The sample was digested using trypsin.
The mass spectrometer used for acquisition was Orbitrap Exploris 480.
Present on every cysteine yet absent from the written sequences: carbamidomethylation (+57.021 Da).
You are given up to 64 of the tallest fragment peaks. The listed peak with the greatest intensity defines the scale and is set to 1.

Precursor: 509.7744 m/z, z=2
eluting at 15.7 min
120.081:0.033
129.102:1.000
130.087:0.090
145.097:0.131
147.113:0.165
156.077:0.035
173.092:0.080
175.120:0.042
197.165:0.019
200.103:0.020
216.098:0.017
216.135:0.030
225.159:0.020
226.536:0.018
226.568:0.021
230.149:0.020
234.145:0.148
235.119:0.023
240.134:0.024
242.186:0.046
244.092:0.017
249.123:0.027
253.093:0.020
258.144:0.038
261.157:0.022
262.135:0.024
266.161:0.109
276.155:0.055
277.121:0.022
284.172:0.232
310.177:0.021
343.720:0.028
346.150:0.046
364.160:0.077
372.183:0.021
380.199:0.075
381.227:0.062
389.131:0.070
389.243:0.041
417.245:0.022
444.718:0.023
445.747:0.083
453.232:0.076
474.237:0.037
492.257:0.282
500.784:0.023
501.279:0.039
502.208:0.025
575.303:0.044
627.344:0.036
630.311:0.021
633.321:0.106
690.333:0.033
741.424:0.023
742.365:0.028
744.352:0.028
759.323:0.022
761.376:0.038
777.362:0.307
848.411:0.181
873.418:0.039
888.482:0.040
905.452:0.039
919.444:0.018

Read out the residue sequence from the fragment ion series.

Since the precursor at m/z 509.7744 has charge 2+, its neutral mass is 1017.534 Da.

Reading from the C-terminal end, the y series starts at water plus a proton (19.018):
y1 147.113: +128.095 = K
y2 276.155: +129.042 = E
y3 389.243: +113.088 = L/I
y(n) 575.303: +186.060 = a gap, perhaps W, or A + D, or E + G
y(n) 690.333: +115.030 = D
y(n) 777.362: +87.029 = S
y(n) 905.452: +128.090 = K
Delta mass, final y ion to intact peptide (MH+): 113.09 = L/I

Beginning at a proton (1.007), read the b ions from the N-terminus:
b2 242.186: +241.179 = a gap, perhaps K + L/I
b(n) 630.311: +388.125 = an unread stretch
From the last b ion to the whole peptide (MH+, less water): 370.22 = an unread stretch

So far the sequence reads LKSD{186.060}LEK, with masses in place of the unread parts. Mass does not tell L from I, so L stands for either.

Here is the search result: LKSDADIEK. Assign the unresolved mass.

AD accounts for the 186.060 gap (calc. 186.064).
Total: 1017.534 Da calculated, 1017.534 Da from the precursor.

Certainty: almost certain
Fragment annotation: 129.102 -> y1-H2O; 130.087 -> y1-NH3; 147.113 -> y1; 225.159 -> b2-NH3; 242.186 -> b2; 258.144 -> b5^2+; 276.155 -> y2; 389.131 -> SDAD internal; 389.243 -> y3; 444.718 -> y8-NH3^2+; 453.232 -> y8^2+; 575.303 -> y5; 630.311 -> b6; 690.333 -> y6; 777.362 -> y7; 905.452 -> y8
Likely also present: TASQSEIER, charge 2, m/z 510.75; its peaks: 173.092 -> b2; 175.120 -> y1; 417.245 -> y3; 633.321 -> y5; 761.376 -> y6; 848.411 -> y7; 919.444 -> y8